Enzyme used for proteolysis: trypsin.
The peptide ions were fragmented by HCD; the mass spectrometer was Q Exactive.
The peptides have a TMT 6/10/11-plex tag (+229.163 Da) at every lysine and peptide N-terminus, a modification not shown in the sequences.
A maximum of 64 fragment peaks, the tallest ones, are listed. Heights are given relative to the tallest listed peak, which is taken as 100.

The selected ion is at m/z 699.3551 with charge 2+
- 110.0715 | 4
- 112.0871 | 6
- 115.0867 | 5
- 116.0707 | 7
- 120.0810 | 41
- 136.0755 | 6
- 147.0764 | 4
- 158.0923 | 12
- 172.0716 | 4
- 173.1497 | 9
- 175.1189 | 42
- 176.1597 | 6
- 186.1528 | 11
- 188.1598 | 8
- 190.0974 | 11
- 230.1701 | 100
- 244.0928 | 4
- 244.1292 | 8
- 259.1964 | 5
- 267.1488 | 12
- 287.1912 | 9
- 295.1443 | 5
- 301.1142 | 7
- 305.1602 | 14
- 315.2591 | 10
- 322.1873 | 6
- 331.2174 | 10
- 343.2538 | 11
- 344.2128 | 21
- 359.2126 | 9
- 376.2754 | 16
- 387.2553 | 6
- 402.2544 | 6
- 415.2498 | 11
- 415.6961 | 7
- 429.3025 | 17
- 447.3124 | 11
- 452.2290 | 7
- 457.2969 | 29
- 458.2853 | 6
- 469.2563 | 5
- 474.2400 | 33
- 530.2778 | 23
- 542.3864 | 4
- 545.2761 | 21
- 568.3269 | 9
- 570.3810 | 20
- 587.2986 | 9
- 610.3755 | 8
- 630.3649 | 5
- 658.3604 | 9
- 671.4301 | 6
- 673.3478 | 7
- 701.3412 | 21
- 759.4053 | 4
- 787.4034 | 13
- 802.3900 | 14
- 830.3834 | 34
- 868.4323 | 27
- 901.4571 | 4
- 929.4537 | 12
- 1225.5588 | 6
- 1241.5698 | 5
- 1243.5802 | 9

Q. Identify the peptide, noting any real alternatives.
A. GQDGNEVFFR, 99%

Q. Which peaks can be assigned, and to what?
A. 112.0871 is Imm-R-NH3, 120.0810 is Imm-F, 158.0923 is y1-NH3, 175.1189 is y1, 230.1701 is cleaved tag, 259.1964 is a1, 287.1912 is b1, 301.1142 is internal QDG, 305.1602 is y2-NH3, 322.1873 is y2, 387.2553 is a2, 415.2498 is b2, 452.2290 is y3-NH3, 469.2563 is y3, 530.2778 is b3, 568.3269 is y4, 587.2986 is b4, 673.3478 is a5, 701.3412 is b5, 802.3900 is a6, 830.3834 is b6, 868.4323 is y7, 901.4571 is a7, 929.4537 is b7